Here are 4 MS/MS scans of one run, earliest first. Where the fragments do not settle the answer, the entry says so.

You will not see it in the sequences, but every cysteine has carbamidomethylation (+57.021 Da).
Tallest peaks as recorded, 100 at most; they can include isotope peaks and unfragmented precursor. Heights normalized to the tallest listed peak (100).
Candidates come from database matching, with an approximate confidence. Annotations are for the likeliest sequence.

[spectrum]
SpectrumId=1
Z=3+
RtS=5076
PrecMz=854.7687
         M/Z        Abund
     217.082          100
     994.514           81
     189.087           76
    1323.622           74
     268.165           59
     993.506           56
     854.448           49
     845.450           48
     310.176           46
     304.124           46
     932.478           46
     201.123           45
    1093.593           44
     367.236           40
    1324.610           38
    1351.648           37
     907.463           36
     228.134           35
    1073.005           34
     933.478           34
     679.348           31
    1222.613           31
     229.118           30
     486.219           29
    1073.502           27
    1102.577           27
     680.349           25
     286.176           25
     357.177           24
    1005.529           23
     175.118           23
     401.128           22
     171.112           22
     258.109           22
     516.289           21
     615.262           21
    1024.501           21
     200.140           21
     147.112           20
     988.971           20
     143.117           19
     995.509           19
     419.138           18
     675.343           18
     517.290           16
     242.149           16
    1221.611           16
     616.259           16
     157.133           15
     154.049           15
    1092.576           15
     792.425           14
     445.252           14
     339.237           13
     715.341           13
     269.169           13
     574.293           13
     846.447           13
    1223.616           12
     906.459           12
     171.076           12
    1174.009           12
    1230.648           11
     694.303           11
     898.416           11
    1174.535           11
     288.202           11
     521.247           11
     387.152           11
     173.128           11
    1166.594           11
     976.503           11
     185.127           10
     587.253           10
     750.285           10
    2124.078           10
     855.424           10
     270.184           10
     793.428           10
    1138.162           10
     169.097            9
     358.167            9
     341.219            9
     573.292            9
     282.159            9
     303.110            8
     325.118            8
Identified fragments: y1 175.118, y4 445.252, y5 574.293, y6 675.343, y8 845.450, y8 M+1 846.447, y9 932.478, y9 M+1 933.478, y11 1102.577, y13 1230.648
First choice: QMPTSETIVSAVSGAGISGITEAQAR at M+1 90%
PTMs: none | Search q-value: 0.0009 | Measured neutral mass: 2561.284 Da (M+1 peak)

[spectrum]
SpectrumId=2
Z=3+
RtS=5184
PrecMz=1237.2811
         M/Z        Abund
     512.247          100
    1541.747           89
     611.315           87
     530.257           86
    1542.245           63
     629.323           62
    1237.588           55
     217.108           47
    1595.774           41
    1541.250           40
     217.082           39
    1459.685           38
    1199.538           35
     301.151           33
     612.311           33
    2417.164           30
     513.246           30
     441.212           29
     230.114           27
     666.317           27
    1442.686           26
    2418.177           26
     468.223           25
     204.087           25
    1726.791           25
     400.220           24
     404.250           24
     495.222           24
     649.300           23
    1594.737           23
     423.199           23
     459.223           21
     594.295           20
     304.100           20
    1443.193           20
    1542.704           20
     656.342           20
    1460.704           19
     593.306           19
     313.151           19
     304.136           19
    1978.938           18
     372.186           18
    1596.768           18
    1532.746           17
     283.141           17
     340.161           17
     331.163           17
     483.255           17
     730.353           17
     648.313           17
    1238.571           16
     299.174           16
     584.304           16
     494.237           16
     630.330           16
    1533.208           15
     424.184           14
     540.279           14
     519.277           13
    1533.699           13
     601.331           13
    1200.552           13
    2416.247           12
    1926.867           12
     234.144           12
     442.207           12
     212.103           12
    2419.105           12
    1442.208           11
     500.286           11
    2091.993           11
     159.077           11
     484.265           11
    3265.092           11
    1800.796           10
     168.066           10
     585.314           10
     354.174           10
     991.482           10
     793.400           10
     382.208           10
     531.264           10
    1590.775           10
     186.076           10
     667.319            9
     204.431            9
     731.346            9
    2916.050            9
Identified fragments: b2 159.077, b3-H2O 212.103, b3 230.114, y2 234.144, internal ATQ-H2O 283.141, internal QAV 299.174, internal ATQ 301.151, b4-H2O 313.151, b4 331.163, internal PNQ 340.161, internal QQP 354.174, internal AATQ 372.186, internal TQAV 400.220, y4 404.250, internal HDAV 423.199, b5-H2O 441.212, b5 459.223, internal PNQQ 468.223, b6-H2O 512.247, b6-H2O M+1 513.246, y5 519.277, b6 530.257, b6 M+1 531.264, a7 601.331, b7-H2O 611.315, b7 629.323, b7 M+1 630.330, y11-NH3(2+) 648.313, y6 656.342, internal PTPNQQ 666.317, internal PTPNQQ M+1 667.319, y12(2+) 730.353, y10 1199.538, y10 M+1 1200.552, y24(2+) 1442.208, y12-NH3 1442.686, y12 1459.685, y26-NH3(2+) 1532.746, y26(2+) 1541.250, y26(2+) M+1 1541.747, y26(2+) M+2 1542.245, y27(2+) 1590.775
First choice: SAATQAVPTPNQQPEVLYNQIFINNEWHDAVSK 90%
PTMs: none | Precursor error: +1.1 ppm | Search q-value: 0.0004 | Measured neutral mass: 3708.821 Da

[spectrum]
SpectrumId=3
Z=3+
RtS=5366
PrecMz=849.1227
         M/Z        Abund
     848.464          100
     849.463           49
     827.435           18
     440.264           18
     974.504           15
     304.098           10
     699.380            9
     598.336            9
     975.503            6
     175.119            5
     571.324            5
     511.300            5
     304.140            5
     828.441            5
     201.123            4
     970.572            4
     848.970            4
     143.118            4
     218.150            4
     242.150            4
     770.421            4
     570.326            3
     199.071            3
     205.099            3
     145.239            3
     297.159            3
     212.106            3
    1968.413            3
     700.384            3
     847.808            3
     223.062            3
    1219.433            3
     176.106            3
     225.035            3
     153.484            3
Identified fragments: y1 175.119, internal FG 205.099, y4 440.264, y5 511.300, y6 598.336, y7 699.380, y7 M+1 700.384, y8 770.421, y9 827.435, y9 M+1 828.441, b10 970.572, y10 974.504, y10 M+1 975.503
First choice: KIPAGAVSVFLGDTDVFGATSAPAPR at M+1 90%
PTMs: none | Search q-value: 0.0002 | Measured neutral mass: 2544.346 Da (M+1 peak)

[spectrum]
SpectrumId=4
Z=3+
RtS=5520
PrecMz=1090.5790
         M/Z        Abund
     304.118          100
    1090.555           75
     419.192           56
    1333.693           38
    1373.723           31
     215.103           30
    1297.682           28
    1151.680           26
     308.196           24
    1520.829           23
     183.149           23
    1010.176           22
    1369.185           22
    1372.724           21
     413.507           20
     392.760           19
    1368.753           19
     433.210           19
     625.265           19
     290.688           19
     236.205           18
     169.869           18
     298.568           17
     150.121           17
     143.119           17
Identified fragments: b2 215.103, b4 419.192, y11 1151.680, y25(2+) 1297.682, y27(2+) 1368.753
First choice: DVFGLAAGSDQLNVISCQGLAPQGRPGISLVK at M+2 60%
Measured neutral mass: 3268.715 Da (M+2 peak)

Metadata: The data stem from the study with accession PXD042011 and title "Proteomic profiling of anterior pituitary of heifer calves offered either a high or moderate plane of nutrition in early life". The sample is from Bos taurus. Recorded for this sample: material: anterior pituitary; time: 21 weeks of age. Protein digestion was performed with trypsin. Fragmentation was carried out by HCD, with Q Exactive HF as the instrument.